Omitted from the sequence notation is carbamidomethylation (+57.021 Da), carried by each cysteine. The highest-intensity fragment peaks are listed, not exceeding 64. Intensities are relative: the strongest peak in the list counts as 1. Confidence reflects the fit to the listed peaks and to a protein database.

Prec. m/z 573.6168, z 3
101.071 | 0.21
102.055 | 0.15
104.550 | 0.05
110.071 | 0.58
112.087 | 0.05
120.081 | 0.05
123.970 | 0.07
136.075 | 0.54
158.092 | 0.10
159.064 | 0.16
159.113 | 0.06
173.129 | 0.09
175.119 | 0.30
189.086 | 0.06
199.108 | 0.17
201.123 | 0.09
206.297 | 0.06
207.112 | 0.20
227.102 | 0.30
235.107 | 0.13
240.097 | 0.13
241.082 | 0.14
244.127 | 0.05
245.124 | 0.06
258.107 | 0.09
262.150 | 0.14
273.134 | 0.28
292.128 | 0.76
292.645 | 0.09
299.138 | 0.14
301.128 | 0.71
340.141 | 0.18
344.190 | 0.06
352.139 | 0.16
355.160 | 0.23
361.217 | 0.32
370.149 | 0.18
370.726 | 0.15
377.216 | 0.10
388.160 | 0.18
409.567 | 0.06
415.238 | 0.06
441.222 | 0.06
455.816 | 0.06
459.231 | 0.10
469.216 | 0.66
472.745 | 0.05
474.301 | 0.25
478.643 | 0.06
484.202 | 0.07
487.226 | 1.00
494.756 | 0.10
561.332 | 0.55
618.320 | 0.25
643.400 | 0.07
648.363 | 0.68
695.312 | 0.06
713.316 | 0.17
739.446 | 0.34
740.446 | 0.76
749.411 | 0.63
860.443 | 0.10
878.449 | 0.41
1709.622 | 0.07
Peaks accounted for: 487.226 = b4, 301.128 = b2, 648.363 = y6, 469.216 = b4-H2O, 749.411 = y7, 110.071 = immonium H, 561.332 = y5, 136.075 = immonium Y, 878.449 = y8, 361.217 = y3, 227.102 = internal-PE, 175.119 = y1, 273.134 = a2, 474.301 = y4, 355.160 = internal-PEQ, 101.071 = immonium Q, 370.149 = b3-H2O, 388.160 = b3, 199.108 = internal-PE-CO, 713.316 = b6, 102.055 = immonium E, 262.150 = y2, 240.097 = internal-EQ-H2O, 494.756 = y9-H2O^2, 860.443 = y8-H2O, 459.231 = a4, 158.092 = y1-NH3, 258.107 = internal-EQ, 292.645 = b5^2, 201.123 = internal-SL, 173.129 = internal-SL-CO, 484.202 = internal-PEQE, 695.312 = b6-H2O, 245.124 = y2-NH3, 189.086 = internal-TS, 344.190 = y3-NH3, 112.087 = immonium R-NH3
Peptide: HYSVPEQETSSLVSR 99%
PTMs: none
Molecular formula: C73H115N21O27
Precursor mass error: +0.8 ppm
Cleavages seen: 13 of 14
Residues the ladder does not order: H1-Y2

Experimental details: Protein digestion was performed with trypsin. Mass spectrometer used: Q Exactive. Charge deconvolution was applied to those fragments whose charge was readable.